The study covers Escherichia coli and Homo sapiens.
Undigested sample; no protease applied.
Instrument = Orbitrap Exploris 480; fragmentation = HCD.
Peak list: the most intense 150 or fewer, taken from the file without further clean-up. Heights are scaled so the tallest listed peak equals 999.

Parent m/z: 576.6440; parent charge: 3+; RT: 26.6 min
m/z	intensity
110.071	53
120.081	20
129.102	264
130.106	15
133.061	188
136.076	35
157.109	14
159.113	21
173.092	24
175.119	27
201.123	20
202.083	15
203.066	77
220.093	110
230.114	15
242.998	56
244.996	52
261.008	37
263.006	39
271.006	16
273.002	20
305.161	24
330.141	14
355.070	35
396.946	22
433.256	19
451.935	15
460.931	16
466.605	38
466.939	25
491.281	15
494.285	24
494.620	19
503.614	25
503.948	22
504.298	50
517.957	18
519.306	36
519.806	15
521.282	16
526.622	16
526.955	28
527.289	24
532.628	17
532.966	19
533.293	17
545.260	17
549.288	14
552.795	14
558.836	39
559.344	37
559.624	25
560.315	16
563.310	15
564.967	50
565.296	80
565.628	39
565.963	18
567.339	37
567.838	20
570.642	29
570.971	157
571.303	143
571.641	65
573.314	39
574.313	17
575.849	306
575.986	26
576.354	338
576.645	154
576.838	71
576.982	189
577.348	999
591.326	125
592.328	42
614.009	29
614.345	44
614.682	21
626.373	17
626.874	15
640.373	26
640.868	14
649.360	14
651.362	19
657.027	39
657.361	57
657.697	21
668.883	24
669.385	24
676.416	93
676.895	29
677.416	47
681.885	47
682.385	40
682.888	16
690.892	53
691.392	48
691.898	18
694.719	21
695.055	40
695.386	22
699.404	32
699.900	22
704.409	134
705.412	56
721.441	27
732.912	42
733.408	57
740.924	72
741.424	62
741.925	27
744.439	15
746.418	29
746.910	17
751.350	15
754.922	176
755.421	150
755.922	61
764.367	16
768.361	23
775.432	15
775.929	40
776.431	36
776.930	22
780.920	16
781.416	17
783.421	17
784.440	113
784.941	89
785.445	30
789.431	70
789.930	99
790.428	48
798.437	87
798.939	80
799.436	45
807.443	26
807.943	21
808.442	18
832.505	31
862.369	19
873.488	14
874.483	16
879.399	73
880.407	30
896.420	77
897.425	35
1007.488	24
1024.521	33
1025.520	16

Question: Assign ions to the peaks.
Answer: y1 133.061, immonium Y 136.076, int SL 201.123, y2-H2O 202.083, y2-NH3 203.066, y2 220.093, int TQ 230.114, y3-H2O 330.141, b3 433.256, b4 504.298, b9²⁺ 558.836, precursor-H2O³⁺ 570.642, precursor-NH3³⁺ 570.971, precursor-NH3³⁺+i 571.303, precursor-NH3³⁺+2i 571.641, b5-H2O 573.314, b5-H2O+i 574.313, precursor³⁺ 576.645, precursor³⁺+i 576.982, b5 591.326, b5+i 592.328, b10²⁺ 640.373, b10²⁺+i 640.868, a6 676.416, a6+i 677.416, b11-H2O²⁺ 681.885, b11-H2O²⁺+i 682.385, b11-H2O²⁺+2i 682.888, b11²⁺ 690.892, b11²⁺+i 691.392, b11²⁺+2i 691.898, b6 704.409, b6+i 705.412, b12²⁺ 754.922, b12²⁺+i 755.421, b12²⁺+2i 755.922, y6 768.361, b13-H2O²⁺ 789.431, b13-NH3²⁺ 789.930, b13-NH3²⁺+i 790.428, b13²⁺ 798.437, b13²⁺+i 798.939, b13²⁺+2i 799.436, b7 832.505, y7-NH3 879.399, y7-NH3+i 880.407, y7 896.420, y7+i 897.425, y8-NH3 1007.488, y8 1024.521, y8+i 1025.520

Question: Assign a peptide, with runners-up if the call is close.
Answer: {"RYIASLKQRYTQSN": "almost certain"}

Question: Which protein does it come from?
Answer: Proteasome subunit alpha type-7 (PSMA7, O14818, Homo sapiens), residues 109 to 122.